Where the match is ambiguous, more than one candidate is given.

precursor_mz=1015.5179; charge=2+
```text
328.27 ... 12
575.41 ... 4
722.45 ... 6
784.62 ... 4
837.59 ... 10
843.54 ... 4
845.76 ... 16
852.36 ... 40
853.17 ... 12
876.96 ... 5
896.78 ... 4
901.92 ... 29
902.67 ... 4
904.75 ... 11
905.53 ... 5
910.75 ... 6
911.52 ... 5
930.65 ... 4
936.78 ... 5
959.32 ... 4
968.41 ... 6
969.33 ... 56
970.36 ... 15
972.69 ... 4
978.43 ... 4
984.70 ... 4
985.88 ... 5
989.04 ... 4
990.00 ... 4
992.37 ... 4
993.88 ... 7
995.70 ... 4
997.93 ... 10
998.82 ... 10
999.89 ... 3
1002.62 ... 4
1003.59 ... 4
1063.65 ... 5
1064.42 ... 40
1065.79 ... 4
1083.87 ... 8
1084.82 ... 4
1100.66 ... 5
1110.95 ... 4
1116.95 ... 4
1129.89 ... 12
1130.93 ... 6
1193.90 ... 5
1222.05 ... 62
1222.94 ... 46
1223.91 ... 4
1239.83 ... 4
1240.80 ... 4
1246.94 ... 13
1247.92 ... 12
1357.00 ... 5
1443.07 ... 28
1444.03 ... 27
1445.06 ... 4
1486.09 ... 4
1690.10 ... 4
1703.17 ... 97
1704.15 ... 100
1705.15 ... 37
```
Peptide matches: {"NNVPYPVYFVYETPSLK": "99%"}
Molecular formula: C98H140N20O27
Calculated monoisotopic mass: 2029.0197 Da
Error: +0.8 ppm
Backbone bonds with an ion: 9 of 16
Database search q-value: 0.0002
Precursor neutral mass: 2029.021 Da
Interpreted peaks:
1704.15  y14+i
1703.17  y14
852.36  y14^2
901.92  y15^2
1443.07  y12
1444.03  y12+i
1246.94  y10
1247.92  y10+i
328.27  b3
837.59  y7
1083.87  y9
1357.00  b11
1193.90  b10
936.78  y8
1084.82  y9+i
1486.09  b12
784.62  b7
1065.79  y9-H2O
930.65  b8-NH3

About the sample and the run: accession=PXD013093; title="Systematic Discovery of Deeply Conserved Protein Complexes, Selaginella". This sample is of Selaginella moellendorffii origin. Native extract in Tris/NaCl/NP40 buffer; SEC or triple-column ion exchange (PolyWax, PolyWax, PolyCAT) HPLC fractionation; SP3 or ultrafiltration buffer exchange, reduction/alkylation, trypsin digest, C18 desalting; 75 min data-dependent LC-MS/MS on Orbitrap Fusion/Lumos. Digest: trypsin. Recorded on Orbitrap Fusion Lumos. Low-resolution MS/MS; allow 0.5 m/z on fragment masses.